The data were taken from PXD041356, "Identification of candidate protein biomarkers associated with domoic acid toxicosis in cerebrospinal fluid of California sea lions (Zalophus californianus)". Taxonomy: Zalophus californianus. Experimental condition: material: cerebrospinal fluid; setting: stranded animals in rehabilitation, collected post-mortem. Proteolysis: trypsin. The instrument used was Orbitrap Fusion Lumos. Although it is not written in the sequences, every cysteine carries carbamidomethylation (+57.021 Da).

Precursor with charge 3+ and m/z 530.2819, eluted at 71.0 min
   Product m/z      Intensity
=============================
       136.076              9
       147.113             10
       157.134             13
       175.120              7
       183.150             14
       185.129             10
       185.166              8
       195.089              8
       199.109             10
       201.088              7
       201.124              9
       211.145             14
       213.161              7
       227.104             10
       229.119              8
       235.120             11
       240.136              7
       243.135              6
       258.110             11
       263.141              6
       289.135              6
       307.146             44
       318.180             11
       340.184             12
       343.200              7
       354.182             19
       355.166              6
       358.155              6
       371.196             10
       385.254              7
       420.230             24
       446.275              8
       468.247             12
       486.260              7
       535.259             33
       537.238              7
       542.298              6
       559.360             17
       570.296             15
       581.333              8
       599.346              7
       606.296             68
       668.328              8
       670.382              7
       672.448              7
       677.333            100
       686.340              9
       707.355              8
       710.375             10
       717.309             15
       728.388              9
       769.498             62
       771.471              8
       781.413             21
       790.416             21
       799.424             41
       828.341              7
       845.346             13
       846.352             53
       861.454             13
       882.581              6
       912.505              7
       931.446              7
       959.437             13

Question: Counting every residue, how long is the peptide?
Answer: Length: 14 residues.

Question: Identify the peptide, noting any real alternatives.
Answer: EKDILEALAADLCK
Posterior probability: 99%

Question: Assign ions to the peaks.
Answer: y1 147.113 | internal AL-CO 157.134 | internal AL 185.129 | internal EA 201.088 | internal DI-CO 201.124 | internal DI 229.119 | b4-NH3^2+ 235.120 | b2-H2O 240.136 | internal LE 243.135 | internal AAD 258.110 | y2-H2O 289.135 | y2 307.146 | b3-H2O 355.166 | internal LAAD 371.196 | y3 420.230 | b4-H2O 468.247 | b4 486.260 | y4 535.259 | b5-H2O 581.333 | b5 599.346 | y5 606.296 | y6 677.333 | b6-H2O 710.375 | b6 728.388 | b7-H2O 781.413 | y7 790.416 | b7 799.424 | y8 861.454 | b8 912.505

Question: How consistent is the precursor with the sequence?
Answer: By calculation the m/z is 530.2799, which means an error of +3.8 ppm.